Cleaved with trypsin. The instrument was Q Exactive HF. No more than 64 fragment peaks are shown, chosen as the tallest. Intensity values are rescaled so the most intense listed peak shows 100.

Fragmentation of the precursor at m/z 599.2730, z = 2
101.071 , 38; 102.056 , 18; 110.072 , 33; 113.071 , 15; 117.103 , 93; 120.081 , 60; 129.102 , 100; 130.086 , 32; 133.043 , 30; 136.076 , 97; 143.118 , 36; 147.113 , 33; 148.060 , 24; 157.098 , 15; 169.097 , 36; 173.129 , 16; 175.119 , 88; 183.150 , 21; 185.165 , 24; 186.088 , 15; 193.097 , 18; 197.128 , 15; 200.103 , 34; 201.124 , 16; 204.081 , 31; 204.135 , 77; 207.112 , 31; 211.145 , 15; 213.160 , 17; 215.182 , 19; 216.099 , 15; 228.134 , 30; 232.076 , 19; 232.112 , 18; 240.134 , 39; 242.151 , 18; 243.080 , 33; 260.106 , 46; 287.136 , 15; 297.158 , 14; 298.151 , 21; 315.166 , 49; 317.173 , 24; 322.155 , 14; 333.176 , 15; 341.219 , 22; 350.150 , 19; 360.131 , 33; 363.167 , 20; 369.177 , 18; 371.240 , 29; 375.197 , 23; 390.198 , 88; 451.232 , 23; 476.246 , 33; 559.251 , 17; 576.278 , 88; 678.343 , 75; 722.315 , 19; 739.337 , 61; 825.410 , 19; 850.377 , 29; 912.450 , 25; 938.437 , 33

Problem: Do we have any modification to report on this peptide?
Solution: Modified: yes (carbamidomethylation on C2).

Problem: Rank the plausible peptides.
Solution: VC(+57.02)AQYWGEGK [firm]

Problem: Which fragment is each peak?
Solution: 147.11 y1, 204.14 y2, 333.18 y3, 390.20 y4, 576.28 y5, 739.34 y6, 938.44 y8, 260.11 b2, 129.10 y1-H2O, 130.09 y1-NH3, 315.17 y3-H2O, 559.25 y5-NH3, 722.32 y6-NH3, 850.38 y7-NH3, 232.11 a2, 360.13 int. C(+57.02)AQ, 363.17 int. AQY, 101.07 Q immonium, 102.06 E immonium, 133.04 C(cam) immonium, 136.08 Y immonium

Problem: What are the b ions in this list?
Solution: b2.

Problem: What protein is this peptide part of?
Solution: Receptor-type tyrosine-protein phosphatase C (Ptprc, P06800), residues 1060 to 1069 (shared; other genes: 1).

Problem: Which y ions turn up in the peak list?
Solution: y1, y2, y3, y4, y5, y6 and y8.

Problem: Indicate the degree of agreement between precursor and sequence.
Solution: Expected m/z 599.2715; deviation +2.5 ppm.